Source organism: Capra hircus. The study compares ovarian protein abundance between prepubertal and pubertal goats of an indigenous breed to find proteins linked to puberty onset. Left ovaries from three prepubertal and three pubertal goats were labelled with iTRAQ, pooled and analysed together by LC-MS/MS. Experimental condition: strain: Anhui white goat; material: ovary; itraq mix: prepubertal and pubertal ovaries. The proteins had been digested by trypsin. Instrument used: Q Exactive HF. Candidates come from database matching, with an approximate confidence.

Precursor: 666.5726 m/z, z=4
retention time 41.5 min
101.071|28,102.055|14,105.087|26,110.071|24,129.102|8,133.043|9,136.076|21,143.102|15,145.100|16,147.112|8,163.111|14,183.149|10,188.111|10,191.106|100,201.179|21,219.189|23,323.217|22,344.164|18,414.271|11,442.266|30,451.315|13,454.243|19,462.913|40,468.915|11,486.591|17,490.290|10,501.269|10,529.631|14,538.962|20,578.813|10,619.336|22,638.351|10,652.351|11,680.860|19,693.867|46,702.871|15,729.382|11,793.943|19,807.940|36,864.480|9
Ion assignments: 451.32 [y1 +K(itraq8)], 490.29 [b2 +(itraq8)-GQ], 619.34 [b3 +E], 101.07 [imm(Q)], 102.06 [imm(E)], 133.04 [imm(C(cam))], 136.08 [imm(Y)]
Interpretation: (itraq8)-GQELC(cam)ADYSENTFTEYK(itraq8)
Estimated confidence: 60%
Next best: another sequence or form 40%
Observed mass: 2662.261 Da